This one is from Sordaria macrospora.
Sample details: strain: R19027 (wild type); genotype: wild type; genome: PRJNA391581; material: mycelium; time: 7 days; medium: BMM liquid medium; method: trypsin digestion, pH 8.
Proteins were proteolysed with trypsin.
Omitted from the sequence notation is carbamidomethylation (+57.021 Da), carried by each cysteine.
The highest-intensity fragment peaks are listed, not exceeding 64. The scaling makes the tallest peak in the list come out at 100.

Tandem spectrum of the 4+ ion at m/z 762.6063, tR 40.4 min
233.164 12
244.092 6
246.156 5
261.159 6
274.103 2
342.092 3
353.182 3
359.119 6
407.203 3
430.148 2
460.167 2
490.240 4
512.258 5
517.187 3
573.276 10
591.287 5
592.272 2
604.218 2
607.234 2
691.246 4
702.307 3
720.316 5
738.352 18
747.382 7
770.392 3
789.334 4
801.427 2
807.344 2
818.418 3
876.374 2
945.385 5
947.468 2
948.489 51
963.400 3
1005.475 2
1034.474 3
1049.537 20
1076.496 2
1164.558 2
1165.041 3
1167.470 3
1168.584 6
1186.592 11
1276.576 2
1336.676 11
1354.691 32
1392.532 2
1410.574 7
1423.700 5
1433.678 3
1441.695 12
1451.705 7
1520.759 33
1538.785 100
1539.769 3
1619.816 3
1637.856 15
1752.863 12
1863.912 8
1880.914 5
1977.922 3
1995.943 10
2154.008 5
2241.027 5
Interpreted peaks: {"y2": 246.156, "y4": 512.258, "y6": 738.352, "y8": 948.489, "y9": 1049.537, "y10": 1186.592, "y12": 1354.691, "y13": 1441.695, "y14": 1538.785, "y15": 1637.856, "y16": 1752.863, "y17": 1880.914, "y18": 1995.943, "y20": 2154.008, "y21": 2241.027, "y22 2+": 1164.558, "b2": 261.159, "b5": 592.272, "b7": 720.316, "b8": 807.344, "b12": 1167.470, "b14": 1410.574, "y10-H2O": 1168.584, "y12-H2O": 1336.676, "y13-H2O": 1423.700, "y14-H2O": 1520.759, "y15-H2O": 1619.816, "y17-NH3": 1863.912, "y18-H2O": 1977.922, "b7-H2O": 702.307, "b8-H2O": 789.334, "b9-H2O": 876.374, "b10-H2O": 963.400, "b14-H2O": 1392.532, "a2": 233.164, "internal DQ": 244.092, "internal SAD": 274.103, "internal PSPA": 353.182, "internal DQD": 359.119, "internal PAHT": 407.203, "internal PSPAH": 490.240, "internal PSPAHT": 591.287}
Putative peptide: IFSDEGASSSADQDVPSPAHTPLPEHEAR
Confidence: 99%
Modified residues: none
Chemical formula: C129H195N37O49
Calculated mass: 3046.3904 Da
Taxon: Sordaria macrospora
Order taken from the database: I1-F2, S3-E5, G6-A7, S10-A11, P18-A19, P22-L23, P24-E25, H26-E27, A28-R29
Probable co-eluting peptide: TFAEEEAPSGM(+15.99)LAR (2+, m/z 762.85): y7 747.382, y8 818.418, y10 1076.496, y12 1276.576